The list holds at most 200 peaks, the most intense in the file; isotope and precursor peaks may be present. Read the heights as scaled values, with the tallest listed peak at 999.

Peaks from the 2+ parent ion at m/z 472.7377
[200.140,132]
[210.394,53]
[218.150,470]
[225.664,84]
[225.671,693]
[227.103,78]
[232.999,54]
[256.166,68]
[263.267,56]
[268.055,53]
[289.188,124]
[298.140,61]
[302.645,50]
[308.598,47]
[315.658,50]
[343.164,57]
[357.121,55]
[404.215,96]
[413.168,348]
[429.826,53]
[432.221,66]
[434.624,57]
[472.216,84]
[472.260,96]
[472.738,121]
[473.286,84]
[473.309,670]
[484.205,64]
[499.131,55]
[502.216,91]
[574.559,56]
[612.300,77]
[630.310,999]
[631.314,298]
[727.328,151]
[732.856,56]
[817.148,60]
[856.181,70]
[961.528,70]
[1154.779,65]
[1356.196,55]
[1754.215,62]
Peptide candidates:
* DAKPEADAK (prob. 98%)
Modified residues: none
Chemical formula: C39H65N11O16
Theoretical neutral mass: 943.4611 Da
Bond coverage: 4 of 8
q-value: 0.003
Measured neutral mass: 943.461 Da
Stretches of unproven order: D1-K3, P4-E5, A8-K9
Peak labels: 200.140 is y2-18, 218.150 is y2, 227.103 is int PE, 298.140 is b3-17, 315.658 is y6^2, 404.215 is y4, 413.168 is int PEAD, 472.738 is precursor^2, 484.205 is int PEADA, 612.300 is b6, 630.310 is y6, 631.314 is y6 13C, 727.328 is b7

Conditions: Proteins were digested with trypsin. Instrument and fragmentation method: Orbitrap Exploris 480, HCD.